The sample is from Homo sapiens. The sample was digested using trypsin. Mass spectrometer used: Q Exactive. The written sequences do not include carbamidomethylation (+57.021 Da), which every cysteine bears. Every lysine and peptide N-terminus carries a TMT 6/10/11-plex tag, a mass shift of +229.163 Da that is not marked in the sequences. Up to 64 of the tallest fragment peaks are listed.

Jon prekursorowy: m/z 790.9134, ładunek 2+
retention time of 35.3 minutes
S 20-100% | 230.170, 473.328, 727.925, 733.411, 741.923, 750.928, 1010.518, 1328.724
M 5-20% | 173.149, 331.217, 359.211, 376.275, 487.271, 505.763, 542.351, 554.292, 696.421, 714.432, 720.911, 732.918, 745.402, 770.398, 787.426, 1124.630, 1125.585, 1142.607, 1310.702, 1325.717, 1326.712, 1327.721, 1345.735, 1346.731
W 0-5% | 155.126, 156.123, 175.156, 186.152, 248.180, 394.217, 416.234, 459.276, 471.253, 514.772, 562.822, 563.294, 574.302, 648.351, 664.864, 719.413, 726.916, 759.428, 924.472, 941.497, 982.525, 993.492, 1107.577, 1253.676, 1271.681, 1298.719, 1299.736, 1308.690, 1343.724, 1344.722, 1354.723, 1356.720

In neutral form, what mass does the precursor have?
First m/z − 1.00728, then × 2: 1579.812 Da.

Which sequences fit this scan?
EGASGRPGS[+79.9663]PK
Certainty: firm, 99%

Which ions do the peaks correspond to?
230.17: intact tag
331.22: a1
359.21: b1
376.28: y1
394.22: b6(2+)
416.23: b2
459.28: a3
471.25: b8(2+)
473.33: y2
487.27: b3
505.76: b9-H3PO4(2+)
542.35: y3-H3PO4
554.29: b10-H3PO4(2+)
562.82: y10-H3PO4(2+)
574.30: b4
696.42: y5-H3PO4
741.92: prec-H3PO4(2+)
759.43: a6
770.40: b6-NH3
787.43: b6
924.47: b8-NH3
941.50: b8
1010.52: b9-H3PO4
1107.58: b10-H3PO4
1124.63: y10-H3PO4

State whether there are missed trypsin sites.
Zero missed sites.

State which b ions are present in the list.
b1, b2, b3, b4, b6 and b8.

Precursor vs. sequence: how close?
The theoretical value, m/z 790.9135, yields a relative error of -0.2 ppm.

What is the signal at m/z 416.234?
The annotation at m/z 416.234 is b2, which stands for the first 2 residues (EG), charge 1+.